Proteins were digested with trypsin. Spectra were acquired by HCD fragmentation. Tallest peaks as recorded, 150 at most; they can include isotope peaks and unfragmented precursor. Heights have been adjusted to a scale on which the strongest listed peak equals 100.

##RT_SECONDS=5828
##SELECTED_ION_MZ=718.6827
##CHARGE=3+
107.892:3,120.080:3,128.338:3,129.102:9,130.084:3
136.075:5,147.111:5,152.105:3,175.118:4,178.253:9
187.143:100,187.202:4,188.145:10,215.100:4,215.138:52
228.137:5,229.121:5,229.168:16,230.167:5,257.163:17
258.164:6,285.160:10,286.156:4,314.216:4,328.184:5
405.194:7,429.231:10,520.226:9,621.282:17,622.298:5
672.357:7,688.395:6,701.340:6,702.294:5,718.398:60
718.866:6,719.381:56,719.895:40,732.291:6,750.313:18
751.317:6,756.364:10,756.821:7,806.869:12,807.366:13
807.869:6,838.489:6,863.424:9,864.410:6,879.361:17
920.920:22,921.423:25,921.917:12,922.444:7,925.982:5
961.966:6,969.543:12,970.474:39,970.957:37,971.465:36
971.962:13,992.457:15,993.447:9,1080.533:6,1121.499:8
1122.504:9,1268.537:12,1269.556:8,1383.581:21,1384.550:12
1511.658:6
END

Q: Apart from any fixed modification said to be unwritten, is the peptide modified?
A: None.

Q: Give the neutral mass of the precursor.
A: The expression (m/z − 1.00728) × 3 evaluates to 2153.026 Da.

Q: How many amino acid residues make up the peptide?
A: It has 18 residues.

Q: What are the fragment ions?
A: 147.111 y1, 405.194 y3, 520.226 y4, 621.282 y5, 750.313 y6, 879.361 y7, 992.457 y8, 1121.499 y9, 1268.537 y10, 1383.581 y11, 1511.658 y12, 806.869 y13 2+, 920.920 y15 2+, 215.138 b2, 429.231 b4, 129.102 y1-H2O, 130.084 y1-NH3, 732.291 y6-H2O, 187.143 a2, 328.184 int(LVD), 120.080 Imm-F, 188.145 a2 isotope, 751.317 y6 isotope, 807.366 y13 2+ isotope, 807.869 y13 2+ 2nd isotope, 921.423 y15 2+ isotope, 921.917 y15 2+ 2nd isotope, 1122.504 y9 isotope

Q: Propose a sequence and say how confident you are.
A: TLVDITKDFELEETDEEK (confident, 99%)